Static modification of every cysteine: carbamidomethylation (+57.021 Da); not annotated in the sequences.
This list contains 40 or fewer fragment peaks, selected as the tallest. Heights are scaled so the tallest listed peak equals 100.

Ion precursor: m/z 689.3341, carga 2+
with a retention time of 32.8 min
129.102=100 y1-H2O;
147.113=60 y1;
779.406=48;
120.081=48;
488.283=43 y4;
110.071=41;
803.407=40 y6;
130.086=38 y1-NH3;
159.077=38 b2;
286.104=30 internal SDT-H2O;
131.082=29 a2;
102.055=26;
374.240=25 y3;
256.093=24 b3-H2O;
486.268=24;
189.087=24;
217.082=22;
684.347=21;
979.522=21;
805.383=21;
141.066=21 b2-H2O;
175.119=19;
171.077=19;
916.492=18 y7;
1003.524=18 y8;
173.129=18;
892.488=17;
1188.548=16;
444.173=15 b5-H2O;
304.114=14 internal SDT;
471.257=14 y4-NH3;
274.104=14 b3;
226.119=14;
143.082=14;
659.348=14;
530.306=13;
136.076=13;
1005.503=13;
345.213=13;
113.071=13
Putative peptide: ASDTSIT[+27.9949]WNNLK - 90%
Theoretical neutral mass: 1376.6572 Da
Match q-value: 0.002
Neutral mass: 1376.654 Da

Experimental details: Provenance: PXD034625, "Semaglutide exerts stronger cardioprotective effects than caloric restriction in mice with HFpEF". The sample under study is from Mus musculus. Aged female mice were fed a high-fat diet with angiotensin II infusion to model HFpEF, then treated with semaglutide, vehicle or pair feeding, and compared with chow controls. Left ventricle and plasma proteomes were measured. Conditions of this sample: material: blood plasma. Digestion: trypsin. Ion dissociation was performed by HCD.